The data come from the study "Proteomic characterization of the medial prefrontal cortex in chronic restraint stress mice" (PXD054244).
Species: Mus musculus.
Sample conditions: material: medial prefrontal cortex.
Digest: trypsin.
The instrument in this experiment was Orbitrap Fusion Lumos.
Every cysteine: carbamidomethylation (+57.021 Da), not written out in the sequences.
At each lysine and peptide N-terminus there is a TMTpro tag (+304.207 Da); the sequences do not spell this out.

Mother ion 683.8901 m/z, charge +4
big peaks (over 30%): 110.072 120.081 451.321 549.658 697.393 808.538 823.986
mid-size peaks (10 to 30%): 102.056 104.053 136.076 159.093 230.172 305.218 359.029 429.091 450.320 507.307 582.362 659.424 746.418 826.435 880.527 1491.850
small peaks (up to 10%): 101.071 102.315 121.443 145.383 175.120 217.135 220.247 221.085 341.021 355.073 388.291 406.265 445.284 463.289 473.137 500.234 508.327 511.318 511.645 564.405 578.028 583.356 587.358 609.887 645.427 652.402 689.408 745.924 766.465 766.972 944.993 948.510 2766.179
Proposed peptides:
1) RKPPMVVDDLFEDMK, 0.99
Modified residues: only the fixed ones
Share of listed intensity explained: 55%
Bond coverage: 9 of 14
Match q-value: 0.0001
From protein: Nesprin-1 (Syne1, Q6ZWR6)
Location: 44-58
Measured neutral mass: 2731.531 Da
Marked peaks: 102.056 imm E, 104.053 imm M, 120.081 imm F, 305.218 whole tag, 451.321 y1, 511.318 b8^3, 549.658 b9^3, 582.362 y2, 587.358 b10^3, 609.887 b5^2, 659.424 b6^2, 697.393 y3, 766.465 b8^2, 766.972 b8^2 13C, 823.986 b9^2, 826.435 y4, 880.527 b10^2